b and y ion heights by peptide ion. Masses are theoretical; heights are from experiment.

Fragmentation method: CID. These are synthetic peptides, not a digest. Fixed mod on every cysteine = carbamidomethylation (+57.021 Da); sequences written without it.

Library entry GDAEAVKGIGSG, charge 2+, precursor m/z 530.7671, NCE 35
Mz 898.463; abundance 11; annotation b10
Mz 888.479; abundance 2; annotation y10
Mz 841.441; abundance 100; annotation b9
Mz 817.441; abundance 10; annotation y9
Mz 728.357; abundance 2; annotation b8
Mz 688.399; abundance 43; annotation y8
Mz 671.336; abundance 13; annotation b7
Mz 617.362; abundance 43; annotation y7
Mz 543.241; abundance 34; annotation b6
Mz 518.293; abundance 44; annotation y6
Mz 493.251; abundance 20; annotation b11 2+
Mz 444.743; abundance 16; annotation y10 2+
Mz 444.173; abundance 24; annotation b5
Mz 421.224; abundance 1; annotation b9 2+
Mz 409.224; abundance 1; annotation y9 2+
Mz 390.198; abundance 20; annotation y5
Mz 373.135; abundance 12; annotation b4
Mz 344.703; abundance 3; annotation y8 2+
Mz 244.093; abundance 6; annotation b3
Mz 220.093; abundance 26; annotation y3
Mz 173.056; abundance 1; annotation b2
Mz 163.071; abundance 2; annotation y2

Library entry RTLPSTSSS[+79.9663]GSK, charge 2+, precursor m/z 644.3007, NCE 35
Mz 1141.489; abundance 19; annotation b11
Mz 1131.493; abundance 9; annotation y11
Mz 1054.456; abundance 2; annotation b10
Mz 1030.445; abundance 15; annotation y10
Mz 997.435; abundance 9; annotation b9
Mz 917.361; abundance 99; annotation y9
Mz 830.437; abundance 33; annotation b8
Mz 820.308; abundance 14; annotation y8
Mz 743.405; abundance 55; annotation b7
Mz 733.276; abundance 17; annotation y7
Mz 656.373; abundance 23; annotation b6
Mz 632.229; abundance 33; annotation y6
Mz 571.248; abundance 72; annotation b11 2+
Mz 566.250; abundance 19; annotation y11 2+
Mz 555.325; abundance 57; annotation b5
Mz 545.197; abundance 38; annotation y5
Mz 527.732; abundance 9; annotation b10 2+
Mz 515.726; abundance 7; annotation y10 2+
Mz 499.221; abundance 7; annotation b9 2+
Mz 468.293; abundance 9; annotation b4
Mz 459.184; abundance 2; annotation y9 2+
Mz 458.165; abundance 15; annotation y4
Mz 415.722; abundance 3; annotation b8 2+
Mz 410.658; abundance 10; annotation y8 2+
Mz 372.206; abundance 14; annotation b7 2+
Mz 371.240; abundance 100; annotation b3
Mz 367.142; abundance 3; annotation y7 2+
Mz 316.618; abundance 1; annotation y6 2+
Mz 291.166; abundance 87; annotation y3
Mz 258.156; abundance 18; annotation b2
Mz 234.145; abundance 6; annotation y2

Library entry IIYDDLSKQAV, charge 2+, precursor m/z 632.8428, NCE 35
Mz 1147.599; abundance 8; annotation b10
Mz 1076.562; abundance 18; annotation b9
Mz 1038.510; abundance 23; annotation y9
Mz 948.504; abundance 14; annotation b8
Mz 875.447; abundance 6; annotation y8
Mz 820.409; abundance 8; annotation b7
Mz 760.420; abundance 5; annotation y7
Mz 733.377; abundance 10; annotation b6
Mz 645.393; abundance 4; annotation y6
Mz 620.293; abundance 5; annotation b5
Mz 576.301; abundance 3; annotation y10 2+
Mz 574.303; abundance 100; annotation b10 2+
Mz 538.785; abundance 48; annotation b9 2+
Mz 532.309; abundance 11; annotation y5
Mz 519.759; abundance 9; annotation y9 2+
Mz 505.266; abundance 3; annotation b4
Mz 474.755; abundance 2; annotation b8 2+
Mz 445.277; abundance 8; annotation y4
Mz 390.239; abundance 2; annotation b3
Mz 317.182; abundance 3; annotation y3
Mz 227.175; abundance 8; annotation b2
Mz 189.123; abundance 3; annotation y2

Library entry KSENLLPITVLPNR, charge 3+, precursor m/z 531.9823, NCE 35
Mz 1095.641; abundance 4; annotation b10
Mz 996.572; abundance 4; annotation b9
Mz 909.552; abundance 5; annotation y8
Mz 895.525; abundance 8; annotation b8
Mz 812.499; abundance 2; annotation y7
Mz 699.415; abundance 18; annotation y6
Mz 689.906; abundance 2; annotation y12 2+
Mz 685.388; abundance 39; annotation b6
Mz 653.392; abundance 3; annotation b12 2+
Mz 625.385; abundance 2; annotation y11 2+
Mz 604.866; abundance 47; annotation b11 2+
Mz 598.367; abundance 18; annotation y5
Mz 572.304; abundance 19; annotation b5
Mz 568.364; abundance 1; annotation y10 2+
Mz 548.324; abundance 42; annotation b10 2+
Mz 511.821; abundance 42; annotation y9 2+
Mz 499.299; abundance 61; annotation y4
Mz 498.790; abundance 11; annotation b9 2+
Mz 459.220; abundance 3; annotation b4
Mz 455.279; abundance 62; annotation y8 2+
Mz 448.266; abundance 7; annotation b8 2+
Mz 406.753; abundance 1; annotation y7 2+
Mz 391.724; abundance 12; annotation b7 2+
Mz 386.215; abundance 100; annotation y3
Mz 350.211; abundance 10; annotation y6 2+
Mz 343.198; abundance 4; annotation b6 2+
Mz 299.687; abundance 5; annotation y5 2+
Mz 286.656; abundance 2; annotation b5 2+
Mz 250.153; abundance 2; annotation y4 2+
Mz 193.611; abundance 1; annotation y3 2+
Mz 175.119; abundance 1; annotation y1
Mz 173.092; abundance 3; annotation b3 2+

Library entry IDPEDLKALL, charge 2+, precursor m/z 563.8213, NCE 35
Mz 995.541; abundance 2; annotation b9
Mz 898.524; abundance 6; annotation y8
Mz 882.457; abundance 9; annotation b8
Mz 683.325; abundance 2; annotation b6
Mz 507.279; abundance 2; annotation y9 2+
Mz 498.274; abundance 100; annotation b9 2+
Mz 449.766; abundance 52; annotation y8 2+
Mz 441.732; abundance 9; annotation b8 2+
Mz 245.186; abundance 9; annotation y2
Mz 229.118; abundance 2; annotation b2

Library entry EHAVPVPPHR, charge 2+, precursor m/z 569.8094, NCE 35
Mz 872.510; abundance 12; annotation y8
Mz 801.473; abundance 9; annotation y7
Mz 702.405; abundance 100; annotation y6
Mz 633.336; abundance 7; annotation b6
Mz 605.352; abundance 1; annotation y5
Mz 534.267; abundance 2; annotation b5
Mz 506.283; abundance 19; annotation y4
Mz 505.288; abundance 4; annotation y9 2+
Mz 437.214; abundance 35; annotation b4
Mz 409.231; abundance 6; annotation y3
Mz 338.146; abundance 16; annotation b3
Mz 267.109; abundance 7; annotation b2

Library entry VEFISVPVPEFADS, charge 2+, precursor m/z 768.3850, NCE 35
Mz 1315.693; abundance 2; annotation b12
Mz 1244.656; abundance 1; annotation b11
Mz 1160.583; abundance 1; annotation y11
Mz 1097.588; abundance 3; annotation b10
Mz 1047.499; abundance 16; annotation y10
Mz 960.467; abundance 11; annotation y9
Mz 871.492; abundance 23; annotation b8
Mz 861.399; abundance 100; annotation y8
Mz 675.371; abundance 52; annotation b6
Mz 665.278; abundance 65; annotation y6
Mz 576.303; abundance 6; annotation b5
Mz 489.271; abundance 7; annotation b4
Mz 439.182; abundance 3; annotation y4
Mz 376.187; abundance 4; annotation b3

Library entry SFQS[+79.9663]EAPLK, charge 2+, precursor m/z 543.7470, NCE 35
Mz 940.381; abundance 10; annotation b8
Mz 852.386; abundance 18; annotation y7
Mz 827.297; abundance 5; annotation b7
Mz 730.244; abundance 27; annotation b6
Mz 724.328; abundance 33; annotation y6
Mz 659.207; abundance 9; annotation b5
Mz 557.329; abundance 7; annotation y5
Mz 530.165; abundance 8; annotation b4
Mz 500.231; abundance 41; annotation y8 2+
Mz 428.287; abundance 60; annotation y4
Mz 426.697; abundance 66; annotation y7 2+
Mz 363.166; abundance 8; annotation b3
Mz 362.667; abundance 6; annotation y6 2+
Mz 357.250; abundance 100; annotation y3
Mz 260.197; abundance 14; annotation y2
Mz 235.108; abundance 25; annotation b2